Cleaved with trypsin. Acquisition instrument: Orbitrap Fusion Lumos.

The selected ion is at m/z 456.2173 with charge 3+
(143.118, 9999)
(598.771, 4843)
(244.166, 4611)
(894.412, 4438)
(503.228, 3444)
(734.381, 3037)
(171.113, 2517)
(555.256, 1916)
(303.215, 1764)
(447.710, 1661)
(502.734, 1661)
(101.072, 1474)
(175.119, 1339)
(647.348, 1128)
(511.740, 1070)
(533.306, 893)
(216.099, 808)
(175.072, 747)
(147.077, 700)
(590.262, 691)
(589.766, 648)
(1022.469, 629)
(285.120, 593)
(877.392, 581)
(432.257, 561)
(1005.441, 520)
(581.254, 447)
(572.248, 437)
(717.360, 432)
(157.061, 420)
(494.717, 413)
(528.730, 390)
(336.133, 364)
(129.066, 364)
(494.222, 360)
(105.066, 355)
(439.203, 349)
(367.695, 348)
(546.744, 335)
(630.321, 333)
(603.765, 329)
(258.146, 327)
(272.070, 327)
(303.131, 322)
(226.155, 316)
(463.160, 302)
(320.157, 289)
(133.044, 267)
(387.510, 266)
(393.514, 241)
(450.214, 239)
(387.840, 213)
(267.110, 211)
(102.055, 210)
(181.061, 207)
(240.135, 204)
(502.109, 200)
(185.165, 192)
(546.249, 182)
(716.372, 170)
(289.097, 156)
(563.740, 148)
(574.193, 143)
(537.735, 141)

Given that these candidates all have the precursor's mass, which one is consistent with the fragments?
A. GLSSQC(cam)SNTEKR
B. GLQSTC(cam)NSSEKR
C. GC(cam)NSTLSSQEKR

Choice A, GLSSQC(cam)SNTEKR.

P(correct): 99%
Peak labels: 143.118 = a(2) | 598.771 = y(10)++ | 894.412 = y(7) | 503.228 = y(8)-NH3++ | 734.381 = y(6) | 171.113 = b(2) | 555.256 = y(9)++ | 303.215 = y(2) | 447.710 = y(7)++ | 502.734 = y(8)-H2O++ | 101.072 = imm Q | 175.119 = y(1) | 647.348 = y(5) | 511.740 = y(8)++ | 533.306 = y(4) | 216.099 = SQ internal | 175.072 = SS internal | 147.077 = SS-CO internal | 590.262 = y(10)-NH3++ | 589.766 = y(10)-H2O++ | 1022.469 = y(8) | 285.120 = SSQ-H2O internal | 877.392 = y(7)-NH3 | 432.257 = y(3) | 1005.441 = y(8)-NH3 | 717.360 = y(6)-NH3 | 157.061 = SS-H2O internal | 367.695 = y(6)++ | 546.744 = y(9)-NH3++ | 630.321 = y(5)-NH3 | 258.146 = b(3) | 303.131 = SSQ internal | 463.160 = SSQC(cam) internal | 133.044 = imm C(cam) | 450.214 = p-H2O+++ | 102.055 = imm E | 240.135 = b(3)-H2O | 546.249 = y(9)-H2O++ | 716.372 = y(6)-H2O | 289.097 = QC(cam) internal